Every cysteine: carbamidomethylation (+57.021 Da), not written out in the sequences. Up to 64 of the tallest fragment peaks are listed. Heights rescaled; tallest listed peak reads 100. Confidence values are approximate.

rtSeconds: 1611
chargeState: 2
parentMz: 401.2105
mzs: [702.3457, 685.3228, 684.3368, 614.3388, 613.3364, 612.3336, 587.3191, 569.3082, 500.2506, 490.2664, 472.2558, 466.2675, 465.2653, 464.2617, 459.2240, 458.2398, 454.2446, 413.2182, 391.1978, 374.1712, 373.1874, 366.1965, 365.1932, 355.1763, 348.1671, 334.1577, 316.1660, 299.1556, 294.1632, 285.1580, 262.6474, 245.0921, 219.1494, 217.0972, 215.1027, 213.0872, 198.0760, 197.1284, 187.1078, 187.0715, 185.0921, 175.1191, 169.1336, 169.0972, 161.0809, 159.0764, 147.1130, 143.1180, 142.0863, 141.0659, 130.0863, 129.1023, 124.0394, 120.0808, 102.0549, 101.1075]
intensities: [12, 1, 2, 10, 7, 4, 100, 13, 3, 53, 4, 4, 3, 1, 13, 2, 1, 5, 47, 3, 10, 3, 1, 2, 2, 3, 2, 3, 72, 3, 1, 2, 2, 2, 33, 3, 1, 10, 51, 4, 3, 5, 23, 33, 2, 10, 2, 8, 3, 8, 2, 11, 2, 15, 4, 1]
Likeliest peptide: VDPVN(-nh3)FK
Posterior probability: 0.75
Observed mass: 800.406 Da
Annotated peaks: 101.1075 = imm K; 120.0808 = imm F; 129.1023 = y1-H2O; 130.0863 = y1-NH3; 147.1130 = y1; 169.1336 = internal PV-CO; 185.0921 = internal DP-CO; 187.1078 = a2; 197.1284 = internal PV; 213.0872 = internal DP; 215.1027 = b2; 217.0972 = internal N(-nh3)F-CO; 245.0921 = internal N(-nh3)F; 294.1632 = y5++; 373.1874 = y3-H2O; 374.1712 = y3-NH3; 391.1978 = y3; 472.2558 = y4-H2O; 490.2664 = y4; 587.3191 = y5; 684.3368 = y6-H2O; 685.3228 = y6-NH3; 702.3457 = y6

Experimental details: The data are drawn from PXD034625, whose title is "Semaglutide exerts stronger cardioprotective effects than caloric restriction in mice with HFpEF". Material from Mus musculus was analysed. The proteins underwent trypsin digestion. Fragmentation technique: HCD.